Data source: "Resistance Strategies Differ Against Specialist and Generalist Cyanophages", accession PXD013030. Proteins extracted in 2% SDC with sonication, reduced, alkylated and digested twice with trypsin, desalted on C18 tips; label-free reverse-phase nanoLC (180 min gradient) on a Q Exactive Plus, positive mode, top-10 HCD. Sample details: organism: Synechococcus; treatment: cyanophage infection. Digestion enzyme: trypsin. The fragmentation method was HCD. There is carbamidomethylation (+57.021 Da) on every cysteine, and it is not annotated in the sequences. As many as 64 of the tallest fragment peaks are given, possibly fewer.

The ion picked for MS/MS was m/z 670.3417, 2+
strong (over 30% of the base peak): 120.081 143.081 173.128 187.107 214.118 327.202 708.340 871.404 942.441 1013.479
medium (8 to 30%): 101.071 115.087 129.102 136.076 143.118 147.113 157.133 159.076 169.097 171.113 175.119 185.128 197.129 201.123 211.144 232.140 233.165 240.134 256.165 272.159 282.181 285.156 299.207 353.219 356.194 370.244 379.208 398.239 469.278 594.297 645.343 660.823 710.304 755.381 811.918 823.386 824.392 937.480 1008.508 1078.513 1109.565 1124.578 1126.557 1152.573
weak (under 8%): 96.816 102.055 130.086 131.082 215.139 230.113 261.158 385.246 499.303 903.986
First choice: AAALAAYNNTFGR [secure]
PTMs: none; Molecular formula: C59H90N18O18; Calculated monoisotopic mass: 1338.6680 Da; Mass error: +0.6 ppm; Bonds covered: 10 of 12; Order taken from the database: N9-T10
Explained peaks: y1+ +R = 175.119, y2+ +G = 232.140, y3+ +F = 379.208, y5+ +NT = 594.297, y6+ +N = 708.340, y7+ +Y = 871.404, y8+ +A = 942.441, y9+ +A = 1013.479, y10+ +L = 1126.557, b2+ +AA = 143.081, b3+ +A = 214.118, b4+ +L = 327.202, b5+ +A = 398.239, b6+ +A = 469.278, a2+ = 115.087, a4+ = 299.207, a5+ = 370.244, AL-CO internal = 157.133, AL internal = 185.128, AAL internal = 256.165, immonium F = 120.081, immonium Y = 136.076